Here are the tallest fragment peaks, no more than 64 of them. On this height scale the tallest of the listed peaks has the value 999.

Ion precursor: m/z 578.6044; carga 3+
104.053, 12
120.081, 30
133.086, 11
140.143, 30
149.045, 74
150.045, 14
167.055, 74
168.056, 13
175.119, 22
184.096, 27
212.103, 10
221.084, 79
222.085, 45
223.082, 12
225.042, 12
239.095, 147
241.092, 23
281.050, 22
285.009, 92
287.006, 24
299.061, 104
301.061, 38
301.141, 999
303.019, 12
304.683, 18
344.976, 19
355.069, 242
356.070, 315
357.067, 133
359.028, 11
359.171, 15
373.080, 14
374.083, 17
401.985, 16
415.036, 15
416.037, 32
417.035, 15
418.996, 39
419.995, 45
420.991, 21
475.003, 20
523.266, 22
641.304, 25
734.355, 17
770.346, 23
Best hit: PNFFK[+100.0160]MVEGFFDR (40%)
Measured neutral mass: 1732.791 Da
Assigned peaks: 120.08 [immonium F], 641.30 [y5], 770.35 [y6], 175.12 [y1], 734.36 [b5], 359.17 [b3], 104.05 [immonium M], 212.10 [b2]

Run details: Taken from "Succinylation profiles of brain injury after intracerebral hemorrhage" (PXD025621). Derived from Mus musculus. Brain tissue lysed in urea buffer with nicotinamide and trichostatin A, trypsin-digested, succinyllysine peptides enriched with antibody beads, C18 ZipTip desalting; EASY-nLC 1200 reverse-phase gradient, Q Exactive HF(-X) data-dependent HCD, label-free quantification. Cleaved with trypsin. Recorded with HCD fragmentation (instrument: Q Exactive HF).